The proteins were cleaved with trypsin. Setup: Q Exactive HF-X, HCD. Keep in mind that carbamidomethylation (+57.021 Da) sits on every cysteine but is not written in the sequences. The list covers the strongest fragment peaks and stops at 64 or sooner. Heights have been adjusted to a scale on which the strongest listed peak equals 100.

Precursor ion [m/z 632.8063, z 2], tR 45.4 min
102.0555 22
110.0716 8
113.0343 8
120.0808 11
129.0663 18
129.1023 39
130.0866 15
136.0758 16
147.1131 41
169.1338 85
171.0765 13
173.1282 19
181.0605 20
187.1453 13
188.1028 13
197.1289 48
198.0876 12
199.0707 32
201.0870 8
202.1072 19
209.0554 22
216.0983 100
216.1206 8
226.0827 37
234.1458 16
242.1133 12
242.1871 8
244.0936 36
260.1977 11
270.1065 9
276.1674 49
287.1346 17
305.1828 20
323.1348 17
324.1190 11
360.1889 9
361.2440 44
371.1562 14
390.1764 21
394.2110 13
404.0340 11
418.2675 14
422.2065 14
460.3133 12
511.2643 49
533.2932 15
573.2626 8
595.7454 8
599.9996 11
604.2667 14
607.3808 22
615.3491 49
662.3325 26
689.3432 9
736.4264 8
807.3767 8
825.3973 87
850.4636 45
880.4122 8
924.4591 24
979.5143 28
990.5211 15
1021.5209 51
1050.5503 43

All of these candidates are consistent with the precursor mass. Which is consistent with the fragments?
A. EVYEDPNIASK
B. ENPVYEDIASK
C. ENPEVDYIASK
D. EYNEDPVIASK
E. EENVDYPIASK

Best fit: B
Matched b and y ions per candidate: 4 for A, 11 for B, 8 for C, 4 for D and 4 for E.

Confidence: 99%
Peak annotations: 102.0555 a1, 129.1023 y1-H2O, 130.0866 y1-NH3, 136.0758 Imm-Y, 147.1131 y1, 169.1338 internal-PV-CO, 197.1289 internal-PV, 216.0983 a2, 226.0827 b2-H2O, 234.1458 y2, 244.0936 b2, 305.1828 y3, 323.1348 b3-H2O, 324.1190 b3-NH3, 418.2675 y4, 422.2065 b4-H2O, 511.2643 y9^2, 533.2932 y5, 604.2667 internal-PVYED, 662.3325 y6, 825.3973 y7, 924.4591 y8, 1021.5209 y9
Likely co-fragmented peptide: TNAENEFVTIK, 2+, precursor 633.32. Ions: 260.1977 y2, 287.1346 b3, 361.2440 y3, 460.3133 y4, 607.3808 y5, 736.4264 y6, 850.4636 y7, 979.5143 y8, 1050.5503 y9